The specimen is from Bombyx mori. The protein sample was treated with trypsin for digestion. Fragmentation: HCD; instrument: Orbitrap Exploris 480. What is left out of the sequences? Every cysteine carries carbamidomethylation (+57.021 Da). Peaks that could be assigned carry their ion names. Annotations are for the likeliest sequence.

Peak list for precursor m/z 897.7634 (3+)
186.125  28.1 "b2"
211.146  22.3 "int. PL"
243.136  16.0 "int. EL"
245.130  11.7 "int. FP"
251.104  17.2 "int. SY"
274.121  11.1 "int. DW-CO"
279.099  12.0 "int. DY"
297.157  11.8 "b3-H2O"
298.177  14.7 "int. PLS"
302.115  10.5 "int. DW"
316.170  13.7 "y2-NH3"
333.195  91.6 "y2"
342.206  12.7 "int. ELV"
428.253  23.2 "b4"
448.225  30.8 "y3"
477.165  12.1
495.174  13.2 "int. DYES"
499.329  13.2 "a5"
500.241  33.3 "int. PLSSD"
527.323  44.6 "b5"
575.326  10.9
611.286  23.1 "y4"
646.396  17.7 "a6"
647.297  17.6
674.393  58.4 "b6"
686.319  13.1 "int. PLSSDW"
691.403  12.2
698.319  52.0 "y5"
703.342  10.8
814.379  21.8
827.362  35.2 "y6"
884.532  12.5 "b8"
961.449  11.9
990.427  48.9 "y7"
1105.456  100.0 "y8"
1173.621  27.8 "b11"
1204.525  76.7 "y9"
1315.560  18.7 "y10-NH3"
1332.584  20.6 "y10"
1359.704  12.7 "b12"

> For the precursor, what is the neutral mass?
Evaluating 3 × (m/z − 1.00728) gives 2690.268 Da.

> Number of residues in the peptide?
Residues: 22.

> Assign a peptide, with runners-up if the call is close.
1) GKELVFPLSSDWQVDYESYDWK: 0.99

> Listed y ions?
y2, y3, y4, y5, y6, y7, y8, y9 and y10.

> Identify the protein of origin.
Elongation factor 1-gamma (692391, A0A8R2DL95), residues 411 to 432 (not unique: other genes encoding it, 1).

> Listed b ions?
b2, b4, b5, b6, b8, b11 and b12.